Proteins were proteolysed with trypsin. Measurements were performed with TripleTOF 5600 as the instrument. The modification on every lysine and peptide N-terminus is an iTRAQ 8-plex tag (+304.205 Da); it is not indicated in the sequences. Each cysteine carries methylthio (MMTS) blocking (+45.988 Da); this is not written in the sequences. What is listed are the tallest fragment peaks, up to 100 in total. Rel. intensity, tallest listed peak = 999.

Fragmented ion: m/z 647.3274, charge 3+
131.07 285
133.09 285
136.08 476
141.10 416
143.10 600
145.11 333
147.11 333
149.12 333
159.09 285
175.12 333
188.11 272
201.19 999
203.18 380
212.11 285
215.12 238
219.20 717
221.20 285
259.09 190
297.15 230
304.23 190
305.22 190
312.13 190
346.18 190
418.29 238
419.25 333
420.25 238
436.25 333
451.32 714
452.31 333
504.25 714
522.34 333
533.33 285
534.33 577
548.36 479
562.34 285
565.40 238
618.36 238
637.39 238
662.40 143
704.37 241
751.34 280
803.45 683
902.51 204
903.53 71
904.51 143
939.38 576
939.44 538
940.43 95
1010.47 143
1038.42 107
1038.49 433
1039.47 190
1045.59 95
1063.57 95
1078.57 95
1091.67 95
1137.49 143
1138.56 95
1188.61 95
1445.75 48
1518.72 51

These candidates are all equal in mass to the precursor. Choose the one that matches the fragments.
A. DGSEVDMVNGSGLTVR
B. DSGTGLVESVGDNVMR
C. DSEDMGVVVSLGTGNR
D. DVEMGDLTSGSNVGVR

C, DSEDMGVVVSLGTGNR. In terms of matched b and y ions, the counts are 5 for A, 3 for B, 9 for C and 2 for D.

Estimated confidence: 99%
Fragment matches:
- 175.12: y1
- 346.18: y3
- 504.25: y5
- 704.37: y7
- 803.45: y8
- 902.51: y9
- 420.25: b1
- 751.34: b4
- 1038.49: b7
- 305.22: tag ion